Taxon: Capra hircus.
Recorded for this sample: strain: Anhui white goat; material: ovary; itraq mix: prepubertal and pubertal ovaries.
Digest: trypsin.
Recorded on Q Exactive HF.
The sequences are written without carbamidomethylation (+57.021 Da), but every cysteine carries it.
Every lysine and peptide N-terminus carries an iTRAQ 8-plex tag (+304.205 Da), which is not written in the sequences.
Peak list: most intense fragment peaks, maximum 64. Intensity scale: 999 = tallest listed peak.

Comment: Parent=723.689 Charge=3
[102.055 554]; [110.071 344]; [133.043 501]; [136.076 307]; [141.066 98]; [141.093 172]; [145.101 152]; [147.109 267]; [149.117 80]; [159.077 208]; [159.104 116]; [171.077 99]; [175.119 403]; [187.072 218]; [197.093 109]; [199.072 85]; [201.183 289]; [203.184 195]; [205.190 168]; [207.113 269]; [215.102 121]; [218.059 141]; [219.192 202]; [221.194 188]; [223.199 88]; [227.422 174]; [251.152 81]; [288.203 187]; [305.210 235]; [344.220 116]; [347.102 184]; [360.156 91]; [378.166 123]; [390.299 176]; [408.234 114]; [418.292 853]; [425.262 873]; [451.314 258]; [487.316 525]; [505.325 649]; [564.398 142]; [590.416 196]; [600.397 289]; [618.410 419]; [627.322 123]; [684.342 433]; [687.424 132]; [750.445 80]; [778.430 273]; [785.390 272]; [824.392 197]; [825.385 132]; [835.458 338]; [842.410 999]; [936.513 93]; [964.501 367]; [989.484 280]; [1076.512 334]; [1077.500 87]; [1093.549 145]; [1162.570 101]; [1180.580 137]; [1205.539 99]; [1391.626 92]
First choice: LSLCGEESFGTGSDHIR
Estimated confidence: 0.99
Other possibilities: none close
Modifications: only the fixed ones
Calculated mass: 2168.0475 Da
Intensity explained: 74%
Backbone bonds with an ion: 15 of 16
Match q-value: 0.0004
Residues whose order the peaks leave open: S13-D14
Ions assigned:
[102.055 554] [imm E]; [110.071 344] [imm H]; [133.043 501] [imm C(cam)]; [136.076 307] [unknown]; [141.066 98] [int. GT-H2O]; [141.093 172] [unknown]; [145.101 152] [unknown]; [147.109 267] [unknown]; [149.117 80] [unknown]; [159.077 208] [int. GT]; [159.104 116] [unknown]; [171.077 99] [unknown]; [175.119 403] [y(1)]; [187.072 218] [int. GE]; [197.093 109] [unknown]; [199.072 85] [unknown]; [201.183 289] [unknown]; [203.184 195] [unknown]; [205.190 168] [unknown]; [207.113 269] [unknown]; [215.102 121] [unknown]; [218.059 141] [int. CG]; [219.192 202] [unknown]; [221.194 188] [unknown]; [223.199 88] [unknown]; [227.422 174] [unknown]; [251.152 81] [int. HI]; [288.203 187] [y(2)]; [305.210 235] [whole tag]; [344.220 116] [unknown]; [347.102 184] [int. CGE]; [360.156 91] [unknown]; [378.166 123] [unknown]; [390.299 176] [a(1)]; [408.234 114] [y(3)-NH3]; [418.292 853] [b(1)]; [425.262 873] [y(3)]; [451.314 258] [unknown]; [487.316 525] [b(2)-H2O]; [505.325 649] [b(2)]; [564.398 142] [unknown]; [590.416 196] [a(3)]; [600.397 289] [b(3)-H2O]; [618.410 419] [b(3)]; [627.322 123] [y(5)]; [684.342 433] [y(6)]; [687.424 132] [unknown]; [750.445 80] [a(4)]; [778.430 273] [b(4)]; [785.390 272] [y(7)]; [824.392 197] [y(8)-H2O]; [825.385 132] [y(8)-NH3]; [835.458 338] [b(5)]; [842.410 999] [y(8)]; [936.513 93] [a(6)]; [964.501 367] [b(6)]; [989.484 280] [y(9)]; [1076.512 334] [y(10)]; [1077.500 87] [unknown]; [1093.549 145] [b(7)]; [1162.570 101] [b(8)-H2O]; [1180.580 137] [b(8)]; [1205.539 99] [y(11)]; [1391.626 92] [y(13)]